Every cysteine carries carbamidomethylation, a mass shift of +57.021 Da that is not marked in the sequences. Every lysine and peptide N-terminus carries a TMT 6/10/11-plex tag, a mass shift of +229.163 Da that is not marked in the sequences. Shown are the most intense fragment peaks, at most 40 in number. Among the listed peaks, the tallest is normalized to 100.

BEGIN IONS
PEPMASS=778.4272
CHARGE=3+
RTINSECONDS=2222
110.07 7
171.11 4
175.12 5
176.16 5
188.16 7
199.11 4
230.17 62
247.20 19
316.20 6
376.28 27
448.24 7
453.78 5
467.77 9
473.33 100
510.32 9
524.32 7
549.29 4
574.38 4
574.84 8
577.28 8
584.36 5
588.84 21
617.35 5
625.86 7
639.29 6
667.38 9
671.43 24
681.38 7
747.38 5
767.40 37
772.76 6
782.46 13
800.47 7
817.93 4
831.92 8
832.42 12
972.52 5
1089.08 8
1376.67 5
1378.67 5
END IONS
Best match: W[Dioxidation]EKLEGQGDEPTPK
Probability: 90%
Competing matches: none
Mods: dioxidation on W1 | Elemental formula: C95[13C]12H168N21[15N]3O33 | Mass error: +3.4 ppm | Matched intensity: 76% | Bond coverage: 12 of 13 | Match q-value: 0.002 | Protein match: Protein SGT1 homolog (Sugt1, Q9CX34) | Stretches of unproven order: G8-D9
Explained peaks:
ion	m/z
int(PT-CO)	171.11
int(PT)	199.11
intact tag	230.17
y(1)	376.28
b(1)	448.24
b(3)^2+	467.77
y(2)	473.33
b(4)^2+	524.32
a(2)	549.29
y(3)	574.38
b(2)	577.28
b(5)^2+	588.84
b(6)^2+	617.35
y(4)	671.43
b(7)^2+	681.38
b(9)^2+	767.40
precursor-NH3^3+	772.76
y(5)-H2O	782.46
y(5)	800.47
b(10)^2+	831.92
b(10)^2+ isotope	832.42
y(7)	972.52

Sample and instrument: The analysed material came from Mus musculus. Conditions of this sample: strain: C57BL/6 background; material: tibialis anterior muscle; health: mixed: healthy and Duchenne muscular dystrophy models; time: 16 weeks of age; multiplexed genotypes: wild type, mdx, mdx52 (3 mice each); fraction: IEF fraction 46. Digestion enzyme: trypsin. Spectra were acquired by HCD fragmentation; the instrument was Q Exactive.